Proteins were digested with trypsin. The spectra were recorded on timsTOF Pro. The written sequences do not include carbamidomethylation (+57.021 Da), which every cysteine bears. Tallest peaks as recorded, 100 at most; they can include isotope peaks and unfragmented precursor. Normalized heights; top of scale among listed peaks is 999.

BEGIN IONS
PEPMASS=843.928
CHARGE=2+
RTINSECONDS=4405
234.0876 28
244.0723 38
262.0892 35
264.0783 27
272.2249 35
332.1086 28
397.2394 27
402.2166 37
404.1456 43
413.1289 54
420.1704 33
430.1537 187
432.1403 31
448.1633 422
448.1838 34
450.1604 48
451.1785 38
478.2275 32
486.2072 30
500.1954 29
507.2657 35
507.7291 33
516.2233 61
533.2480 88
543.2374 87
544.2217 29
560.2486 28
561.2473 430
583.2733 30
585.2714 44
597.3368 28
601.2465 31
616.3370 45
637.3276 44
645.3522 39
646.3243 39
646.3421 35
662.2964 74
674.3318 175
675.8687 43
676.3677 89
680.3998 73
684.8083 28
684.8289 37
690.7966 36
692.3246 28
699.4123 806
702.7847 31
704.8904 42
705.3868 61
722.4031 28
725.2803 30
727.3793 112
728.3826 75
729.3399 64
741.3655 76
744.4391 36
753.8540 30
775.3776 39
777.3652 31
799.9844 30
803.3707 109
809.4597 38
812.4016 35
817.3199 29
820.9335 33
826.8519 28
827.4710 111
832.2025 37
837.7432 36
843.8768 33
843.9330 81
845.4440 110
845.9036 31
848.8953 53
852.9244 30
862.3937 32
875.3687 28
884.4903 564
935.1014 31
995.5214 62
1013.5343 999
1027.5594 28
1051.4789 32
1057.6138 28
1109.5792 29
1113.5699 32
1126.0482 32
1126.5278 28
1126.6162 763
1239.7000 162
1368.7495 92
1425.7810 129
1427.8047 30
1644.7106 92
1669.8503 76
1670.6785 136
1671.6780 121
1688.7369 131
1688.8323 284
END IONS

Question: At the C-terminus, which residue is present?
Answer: Arginine, written R.

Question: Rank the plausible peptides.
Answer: CTWLIEGQPNSILR
Reliability: confident, 99%
Other candidates: nothing close

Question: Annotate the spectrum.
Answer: 234.09 = a2, 244.07 = b2-H2O, 420.17 = a3, 430.15 = b3-H2O, 448.16 = b3, 507.27 = y9²⁺, 533.25 = a4, 543.24 = b4-H2O, 561.25 = b4, 674.33 = b5, 699.41 = y6, 775.38 = a6, 803.37 = b6, 809.46 = y7-H2O, 827.47 = y7, 843.93 = precursor²⁺, 884.49 = y8, 995.52 = y9-H2O, 1013.53 = y9, 1126.62 = y10, 1239.70 = y11, 1425.78 = y12

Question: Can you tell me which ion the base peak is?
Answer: m/z 1013.5343, ion y9, the last 9 residues (EGQPNSILR), charge 1+.

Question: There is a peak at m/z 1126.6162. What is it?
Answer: The peak at m/z 1126.6162 is assigned to y10, which represents the last 10 residues (IEGQPNSILR), charge 1+.

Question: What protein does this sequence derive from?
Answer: Attractin-like isoform X1 (LOC113112894, A0A6P6QM44, Carassius auratus), residues 109 to 122; it is shared, with other genes numbering 37.